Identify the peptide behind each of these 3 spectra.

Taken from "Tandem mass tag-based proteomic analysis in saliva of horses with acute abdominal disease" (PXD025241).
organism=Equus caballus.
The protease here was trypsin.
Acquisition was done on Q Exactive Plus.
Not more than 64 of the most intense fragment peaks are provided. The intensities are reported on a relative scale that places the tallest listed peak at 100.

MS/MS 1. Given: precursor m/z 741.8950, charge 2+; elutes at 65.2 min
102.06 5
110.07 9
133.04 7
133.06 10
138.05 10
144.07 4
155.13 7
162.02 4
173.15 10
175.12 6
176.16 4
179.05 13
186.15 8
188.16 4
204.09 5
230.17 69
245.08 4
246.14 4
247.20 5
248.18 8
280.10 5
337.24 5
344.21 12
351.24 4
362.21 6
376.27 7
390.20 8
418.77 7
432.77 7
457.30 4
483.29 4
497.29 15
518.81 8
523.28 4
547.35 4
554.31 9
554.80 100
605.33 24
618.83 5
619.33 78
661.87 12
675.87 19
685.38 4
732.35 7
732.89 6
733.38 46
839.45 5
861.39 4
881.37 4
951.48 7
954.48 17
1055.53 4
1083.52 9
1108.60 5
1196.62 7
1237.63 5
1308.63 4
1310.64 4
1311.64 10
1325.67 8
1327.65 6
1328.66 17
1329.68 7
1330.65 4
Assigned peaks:
133.06 y1
246.14 y2
344.21 b1
497.29 b4^2+
1108.60 b5
554.80 b5^2+
619.33 b6^2+
675.87 b7^2+
732.89 precursor-H2O^2+
733.38 precursor-NH3^2+
245.08 internal-ED
102.06 Imm-E
230.17 whole tag
Call: [+229.1629]-NK[+229.1629]YEDEIN
Reliability: good, 95%
Not ruled out: none in contention
Elemental formula: C59[13C]8H105N13[15N]2O22
Calculated monoisotopic mass: 1481.7768 Da
Bond coverage: 5 of 7
Order not fixed by the main ion series: K2-E4

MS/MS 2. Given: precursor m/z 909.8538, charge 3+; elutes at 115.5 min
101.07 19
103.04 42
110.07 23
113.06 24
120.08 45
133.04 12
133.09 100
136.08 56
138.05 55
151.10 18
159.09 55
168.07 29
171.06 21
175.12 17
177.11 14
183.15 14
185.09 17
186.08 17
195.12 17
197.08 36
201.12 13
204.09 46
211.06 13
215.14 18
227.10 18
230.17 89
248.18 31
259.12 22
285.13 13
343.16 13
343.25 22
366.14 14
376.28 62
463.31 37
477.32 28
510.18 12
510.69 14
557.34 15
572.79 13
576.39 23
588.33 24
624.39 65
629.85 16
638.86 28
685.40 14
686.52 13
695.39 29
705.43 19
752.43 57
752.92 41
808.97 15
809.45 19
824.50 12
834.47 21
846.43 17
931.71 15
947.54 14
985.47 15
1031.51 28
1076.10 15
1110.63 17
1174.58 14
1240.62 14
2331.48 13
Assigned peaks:
376.28 y1
463.31 y2
576.39 y3
705.43 y4
834.47 y5
1110.63 y7
588.33 b7^2+
638.86 b8^2+
695.39 b9^2+
752.43 b10^2+
808.97 b11^2+
1076.10 b15^2+
629.85 b8-H2O^2+
136.08 Imm-Y
230.17 whole tag
Call: [+229.1629]-K[+229.1629]VESGTDTLNIYLEELSK[+229.1629] at M+1
Reliability: firm, 98%
Not ruled out: none in contention
Elemental formula: C113[13C]12H207N24[15N]3O39
Calculated monoisotopic mass: 2725.5358 Da
Bond coverage: 10 of 17
Order not fixed by the main ion series: K1-D7, Y12-L13

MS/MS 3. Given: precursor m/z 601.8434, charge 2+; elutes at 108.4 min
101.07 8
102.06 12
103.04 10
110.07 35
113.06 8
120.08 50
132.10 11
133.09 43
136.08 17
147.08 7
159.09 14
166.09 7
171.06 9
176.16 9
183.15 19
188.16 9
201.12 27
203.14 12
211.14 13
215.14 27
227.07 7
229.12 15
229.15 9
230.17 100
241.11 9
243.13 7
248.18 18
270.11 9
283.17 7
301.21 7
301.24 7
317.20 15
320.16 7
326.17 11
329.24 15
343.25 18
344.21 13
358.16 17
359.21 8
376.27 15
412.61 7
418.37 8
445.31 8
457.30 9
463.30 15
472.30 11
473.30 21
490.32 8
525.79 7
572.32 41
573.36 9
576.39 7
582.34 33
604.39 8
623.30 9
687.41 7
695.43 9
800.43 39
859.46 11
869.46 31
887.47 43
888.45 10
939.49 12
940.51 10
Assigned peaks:
203.14 y2
859.46 y8
344.21 b1
457.30 b2
572.32 b3
800.43 b5
887.47 b6
869.46 b6-H2O
230.17 whole tag
Call: [+229.1629]-NLDLDSIIA
Reliability: firm, 99%
Not ruled out: none in contention
Elemental formula: C50[13C]4H92N11[15N]O18
Calculated monoisotopic mass: 1201.6757 Da
Bond coverage: 6 of 8
Order not fixed by the main ion series: L4-D5, I8-A9